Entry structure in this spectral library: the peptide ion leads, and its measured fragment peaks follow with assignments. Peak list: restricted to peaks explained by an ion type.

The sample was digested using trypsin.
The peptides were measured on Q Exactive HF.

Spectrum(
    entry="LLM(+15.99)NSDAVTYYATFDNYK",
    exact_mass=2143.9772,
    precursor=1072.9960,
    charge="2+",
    peakList={787.359: (100, "y6"), 1285.574: (94, "y10"), 858.392: (94, "y7"), 1021.463: (77, "y8"), 262.085: (75, "int M(+15.99)N"), 424.219: (72, "y3"), 1286.557: (66, "y10 M+1"), 1184.520: (66, "y9"), 539.245: (65, "y4"), 686.309: (63, "y5"), 227.174: (56, "b2"), 199.181: (54, "a2"), 464.145: (52, "int M(+15.99)NSD"), 310.176: (33, "y2"), 374.209: (21, "b3"), 349.117: (20, "int M(+15.99)NS"), 1384.656: (19, "y11"), 265.117: (16, "int TY"), 770.323: (16, "y6-17"), 230.079: (16, "int DN"), 478.188: (15, "int TFDN"), 744.320: (14, "b7-17"), 310.212: (13, "b3-64"), 1771.757: (13, "y15"), 261.122: (12, "int LM(+15.99)"), 522.212: (10, "y4-17")}
)
Confidence: almost certain, 99%

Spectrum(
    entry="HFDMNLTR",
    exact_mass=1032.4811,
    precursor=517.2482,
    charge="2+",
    peakList={110.071: (100, "imm(H)"), 86.097: (32, "imm(L/I)"), 257.139: (23, "a2"), 896.428: (20, "y7"), 749.360: (19, "y6"), 634.333: (16, "y5"), 175.119: (13, "y1"), 285.133: (12, "b2"), 120.081: (8, "imm(F)"), 158.092: (4, "y1-17"), 382.151: (3, "b3-18"), 361.120: (3, "int DMN"), 74.061: (3, "imm(T)"), 503.294: (2, "y4"), 104.053: (2, "imm(M)"), 112.087: (2, "imm(R-17)"), 187.144: (2, "int LT-28"), 88.040: (2, "imm(D)"), 259.140: (2, "y2-17"), 400.163: (2, "b3"), 246.090: (2, "int MN"), 215.140: (2, "int LT"), 372.224: (2, "y3-17"), 645.240: (1, "b5")}
)
Confidence: almost certain, 99%

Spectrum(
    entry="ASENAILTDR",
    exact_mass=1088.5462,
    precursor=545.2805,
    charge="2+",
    peakList={86.097: (100, "imm(L/I)"), 175.119: (57, "y1"), 504.276: (46, "y4"), 617.362: (33, "y5"), 102.055: (30, "imm(E)"), 159.076: (18, "b2"), 688.404: (17, "y6"), 84.045: (16, "imm(E-18)"), 391.197: (16, "y3"), 802.431: (15, "y7"), 141.066: (14, "b2-18"), 158.093: (11, "y1-17"), 131.081: (11, "a2"), 87.056: (9, "imm(N)"), 270.109: (9, "b3-18")}
)
Confidence: almost certain, 99%

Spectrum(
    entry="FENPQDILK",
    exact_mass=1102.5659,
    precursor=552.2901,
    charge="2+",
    peakList={120.081: (100, "imm(F)"), 86.097: (43, "imm(L/I)"), 249.123: (39, "a2"), 277.118: (19, "b2"), 713.418: (17, "y6"), 147.113: (16, "y1"), 341.145: (15, "int ENP"), 129.102: (11, "y1-18"), 454.228: (9, "int PQDI"), 84.081: (8, "imm(K-17)"), 102.055: (7, "imm(E)"), 827.458: (7, "y7"), 130.086: (7, "y1-17"), 84.045: (6, "imm(E-18)"), 260.196: (6, "y2"), 199.180: (6, "int IL-28"), 87.056: (5, "imm(N)"), 455.181: (5, "int NPQD"), 488.306: (5, "y4"), 226.118: (4, "int PQ"), 201.124: (4, "int DI-28"), 101.071: (4, "imm(Q)"), 373.279: (4, "y3"), 357.211: (3, "y6^2+"), 226.081: (3, "int EN-18"), 88.040: (3, "imm(D)"), 229.117: (3, "int DI"), 227.174: (3, "int IL"), 244.092: (3, "int EN"), 567.311: (2, "int PQDIL"), 391.159: (2, "b3"), 616.373: (2, "y5"), 599.338: (1, "y5-17")}
)
Confidence: almost certain, 99%